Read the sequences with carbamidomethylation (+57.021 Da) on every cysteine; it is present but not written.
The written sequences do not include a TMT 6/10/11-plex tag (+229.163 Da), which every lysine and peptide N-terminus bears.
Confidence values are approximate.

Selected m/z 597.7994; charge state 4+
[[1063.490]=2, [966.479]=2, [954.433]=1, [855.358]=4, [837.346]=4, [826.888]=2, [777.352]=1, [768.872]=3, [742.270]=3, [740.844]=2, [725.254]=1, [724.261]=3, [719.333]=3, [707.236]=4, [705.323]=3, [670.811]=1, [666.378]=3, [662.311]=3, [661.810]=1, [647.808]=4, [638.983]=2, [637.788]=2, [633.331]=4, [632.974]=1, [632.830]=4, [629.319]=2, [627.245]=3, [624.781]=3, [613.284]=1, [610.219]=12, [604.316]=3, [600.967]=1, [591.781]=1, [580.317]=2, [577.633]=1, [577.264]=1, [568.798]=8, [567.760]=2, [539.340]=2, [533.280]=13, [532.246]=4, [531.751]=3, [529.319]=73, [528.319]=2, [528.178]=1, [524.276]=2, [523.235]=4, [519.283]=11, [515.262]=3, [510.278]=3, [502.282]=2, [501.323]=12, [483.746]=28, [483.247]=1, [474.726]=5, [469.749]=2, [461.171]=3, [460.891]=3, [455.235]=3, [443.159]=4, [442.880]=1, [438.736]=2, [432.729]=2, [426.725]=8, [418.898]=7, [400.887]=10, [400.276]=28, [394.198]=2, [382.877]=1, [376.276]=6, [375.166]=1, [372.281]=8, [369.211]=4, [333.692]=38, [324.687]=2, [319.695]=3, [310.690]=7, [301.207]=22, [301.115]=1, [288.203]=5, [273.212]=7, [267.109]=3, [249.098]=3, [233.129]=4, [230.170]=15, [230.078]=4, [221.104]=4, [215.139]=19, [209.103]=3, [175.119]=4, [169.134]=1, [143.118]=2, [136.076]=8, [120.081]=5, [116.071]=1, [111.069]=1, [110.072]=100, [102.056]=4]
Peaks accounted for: 102.056 immonium E | 110.072 immonium H | 136.076 immonium Y | 209.103 internal-HA | 215.139 y(2)+ | 230.078 internal-DGG | 230.170 intact tag | 249.098 internal-EH-H2O | 267.109 internal-EH | 273.212 a(1)+ | 301.115 internal-ADGG | 301.207 b(1)+ | 324.687 b(4)-H2O++ | 333.692 b(4)++ | 369.211 b(5)++ | 372.281 a(2)+ | 375.166 internal-NPY | 400.276 b(2)+ | 426.725 b(6)++ | 455.235 b(7)++ | 483.746 b(8)++ | 501.323 a(3)+ | 524.276 b(9)-H2O++ | 529.319 b(3)+ | 533.280 b(9)++ | 568.798 b(10)++ | 604.316 b(11)++ | 632.830 b(12)++ | 633.331 b(12)++ M+1 | 666.378 b(4)+ | 724.261 y(6)-H2O+ | 742.270 y(6)+ | 837.346 y(7)-H2O+ | 855.358 y(7)+ | 954.433 y(8)+ | 966.479 b(8)+
Leading candidate: AVEHADGGVAAGVAVLDNPYPV plus a calcium ion in place of two protons (+37.947 Da), site not determined
Certainty: 90%

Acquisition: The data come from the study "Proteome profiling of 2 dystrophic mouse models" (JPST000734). The sample was sourced from Mus musculus. Conditions of this sample: strain: C57BL/6 background; material: tibialis anterior muscle; health: mixed: healthy and Duchenne muscular dystrophy models; time: 80 weeks of age; multiplexed genotypes: wild type, mdx, mdx52 (3 mice each); fraction: IEF fraction 13. Proteins were subjected to digestion with trypsin. Note that the data were acquired on Q Exactive with HCD fragmentation.